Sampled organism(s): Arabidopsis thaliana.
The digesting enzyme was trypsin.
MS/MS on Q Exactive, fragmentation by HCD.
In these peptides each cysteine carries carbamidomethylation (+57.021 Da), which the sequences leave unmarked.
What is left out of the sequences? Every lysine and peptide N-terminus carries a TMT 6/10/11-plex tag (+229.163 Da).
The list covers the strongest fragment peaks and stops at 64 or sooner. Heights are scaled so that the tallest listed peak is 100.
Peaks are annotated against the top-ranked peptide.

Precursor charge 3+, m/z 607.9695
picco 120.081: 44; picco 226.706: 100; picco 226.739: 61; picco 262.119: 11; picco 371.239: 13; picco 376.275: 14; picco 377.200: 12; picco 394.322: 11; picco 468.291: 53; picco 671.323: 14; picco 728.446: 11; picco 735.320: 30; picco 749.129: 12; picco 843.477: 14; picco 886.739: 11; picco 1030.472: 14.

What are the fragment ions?
imm. F 120.081
y3 371.239
b1 377.200
y4 468.291
b4-CH4SO 671.323
y6 728.446
b4 735.320
y7 843.477
b7-CH4SO 1030.472

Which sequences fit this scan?
M(ox)EDNLMDFLPPVR
Confidence in the match: 99%

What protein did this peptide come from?
Gb|AAD26879.1 (Q9FG63), residues 228 to 240; it is shared, with other genes numbering 2.